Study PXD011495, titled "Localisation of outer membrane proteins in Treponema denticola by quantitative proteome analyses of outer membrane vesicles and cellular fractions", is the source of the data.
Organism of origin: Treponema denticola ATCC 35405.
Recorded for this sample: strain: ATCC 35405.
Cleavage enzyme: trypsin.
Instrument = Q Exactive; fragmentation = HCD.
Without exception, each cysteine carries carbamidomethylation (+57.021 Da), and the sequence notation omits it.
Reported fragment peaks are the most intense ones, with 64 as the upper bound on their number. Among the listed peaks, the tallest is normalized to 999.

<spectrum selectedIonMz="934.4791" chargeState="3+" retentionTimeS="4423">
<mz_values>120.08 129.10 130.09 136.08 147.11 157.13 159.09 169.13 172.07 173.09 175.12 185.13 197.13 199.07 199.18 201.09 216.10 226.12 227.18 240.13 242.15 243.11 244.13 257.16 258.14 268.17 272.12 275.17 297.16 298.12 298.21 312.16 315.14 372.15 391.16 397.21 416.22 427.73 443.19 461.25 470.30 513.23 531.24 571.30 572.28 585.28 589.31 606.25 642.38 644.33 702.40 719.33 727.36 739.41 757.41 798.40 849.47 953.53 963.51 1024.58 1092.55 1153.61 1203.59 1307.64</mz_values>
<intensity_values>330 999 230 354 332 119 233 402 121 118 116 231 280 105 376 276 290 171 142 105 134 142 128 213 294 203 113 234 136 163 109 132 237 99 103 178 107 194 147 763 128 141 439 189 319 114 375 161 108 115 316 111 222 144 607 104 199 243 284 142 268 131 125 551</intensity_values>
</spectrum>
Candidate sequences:
#1 LIKDTADPVAEANGVSQENFLQWQK: confident
Formula: C124H193N33O41 | Matched intensity: 78% | Order taken from the database: K3-D4, T5-A6, A12-V15, S16-Q17
Assigned peaks:
120.08  Imm-F
129.10  y1-H2O
130.09  y1-NH3
147.11  y1
159.09  Imm-W
169.13  b3-H2O++
172.07  NG internal
173.09  TA internal
197.13  PV internal
199.18  a2
201.09  AE internal
216.10  SQ internal
227.18  b2
242.15  LQ internal
243.11  ANG internal
244.13  KD internal
257.16  y2-H2O
258.14  y2-NH3
268.17  PVA internal
272.12  AEA internal
275.17  y2
312.16  DPV internal
315.14  QW internal
372.15  QEN internal
391.16  ENF internal
397.21  PVAE internal
416.22  KDTA internal
427.73  b8++
461.25  y3
470.30  b4
571.30  y4-H2O
572.28  y4-NH3
589.31  y4
642.38  b6
702.40  y5
739.41  b7-H2O
757.41  b7
849.47  y6
953.53  b9
963.51  y7
1024.58  b10
1092.55  y8
1153.61  b11
1203.59  y9-NH3
1307.64  y10